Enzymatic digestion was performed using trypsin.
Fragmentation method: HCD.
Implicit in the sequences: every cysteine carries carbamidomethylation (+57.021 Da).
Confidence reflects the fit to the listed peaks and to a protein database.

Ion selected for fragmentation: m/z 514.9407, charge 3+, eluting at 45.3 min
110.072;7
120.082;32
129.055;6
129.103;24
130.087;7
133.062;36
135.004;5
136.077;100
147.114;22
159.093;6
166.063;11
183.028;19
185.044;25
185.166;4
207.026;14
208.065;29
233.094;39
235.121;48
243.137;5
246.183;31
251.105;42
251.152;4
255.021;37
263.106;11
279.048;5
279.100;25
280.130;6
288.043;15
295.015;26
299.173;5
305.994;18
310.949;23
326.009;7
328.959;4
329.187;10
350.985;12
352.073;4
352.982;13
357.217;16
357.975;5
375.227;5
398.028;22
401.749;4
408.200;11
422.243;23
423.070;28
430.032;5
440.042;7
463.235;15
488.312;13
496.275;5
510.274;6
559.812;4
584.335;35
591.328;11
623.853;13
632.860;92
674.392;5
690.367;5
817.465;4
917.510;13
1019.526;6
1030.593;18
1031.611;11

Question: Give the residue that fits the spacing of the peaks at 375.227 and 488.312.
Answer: Observed 113.085, residue mass 113.084, matched to leucine or isoleucine (L/I).

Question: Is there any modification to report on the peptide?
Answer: No.

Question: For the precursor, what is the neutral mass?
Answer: 1541.800 Da, i.e. (m/z − 1.00728) × 3.

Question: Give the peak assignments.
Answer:
110.072,H immonium
129.103,y1-18
130.087,y1-17
136.077,Y immonium
147.114,y1
159.093,W immonium
235.121,PH internal
243.137,IE internal
246.183,y2
251.105,a2
251.152,HL internal
279.100,b2
329.187,y5-17(2+)
357.217,y3-18
375.227,y3
401.749,y6(2+)
422.243,y10(3+)
463.235,DPHL internal
488.312,y4
584.335,y9(2+)
591.328,PHLDK internal
623.853,y10-18(2+)
632.860,y10(2+)
674.392,y5
690.367,y11(2+)
917.510,y7
1030.593,y8

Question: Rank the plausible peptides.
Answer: YDPHLDKWIEVK, 99%